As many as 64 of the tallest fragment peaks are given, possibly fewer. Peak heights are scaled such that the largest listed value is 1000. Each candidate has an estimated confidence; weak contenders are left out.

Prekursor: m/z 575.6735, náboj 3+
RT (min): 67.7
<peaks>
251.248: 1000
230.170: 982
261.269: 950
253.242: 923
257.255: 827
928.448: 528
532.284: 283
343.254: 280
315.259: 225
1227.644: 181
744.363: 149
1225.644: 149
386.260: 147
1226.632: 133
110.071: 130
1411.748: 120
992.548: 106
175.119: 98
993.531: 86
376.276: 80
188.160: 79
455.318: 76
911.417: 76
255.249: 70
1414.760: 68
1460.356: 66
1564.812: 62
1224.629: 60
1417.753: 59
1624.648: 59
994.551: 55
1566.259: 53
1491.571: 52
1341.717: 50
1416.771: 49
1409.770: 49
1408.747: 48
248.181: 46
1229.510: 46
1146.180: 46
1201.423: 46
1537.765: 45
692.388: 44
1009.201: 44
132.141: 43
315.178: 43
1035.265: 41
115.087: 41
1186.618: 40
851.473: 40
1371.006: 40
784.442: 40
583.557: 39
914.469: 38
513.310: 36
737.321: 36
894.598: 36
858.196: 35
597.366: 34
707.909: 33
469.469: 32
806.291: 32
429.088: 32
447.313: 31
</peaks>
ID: (tmt)-LPK(tmt)PSPDQQTR [98%]
Mods: a TMT 6/10/11-plex tag on the N-terminus and a TMT 6/10/11-plex tag on K3
Formula: C70[13C]8H131N19[15N]2O22
Share of listed intensity explained: 28%
Protein's organism: Mytilus galloprovincialis
Peak labels:
230.170 tag ion
928.448 y8+
532.284 y4+
343.254 b1+
315.259 a1+
744.363 y6+
175.119 y1+
911.417 y8-NH3+
597.366 b7++

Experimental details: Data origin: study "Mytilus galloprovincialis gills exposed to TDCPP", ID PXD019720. Species of origin: Mytilus galloprovincialis. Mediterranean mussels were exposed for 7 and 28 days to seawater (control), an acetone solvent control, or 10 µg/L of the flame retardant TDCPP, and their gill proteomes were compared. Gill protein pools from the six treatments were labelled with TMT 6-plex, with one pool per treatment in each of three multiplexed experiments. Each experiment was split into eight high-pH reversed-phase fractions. Sample details: run type: fraction series; material: gills; mixed conditions: control, solvent control (acetone) and TDCPP 10 µg/L at 7 and 28 days; extract: high pH reversed-phase peptide fraction; fraction: fraction 6. The peptides come from proteins digested with trypsin. Measurements were performed with LTQ Orbitrap Elite as the instrument.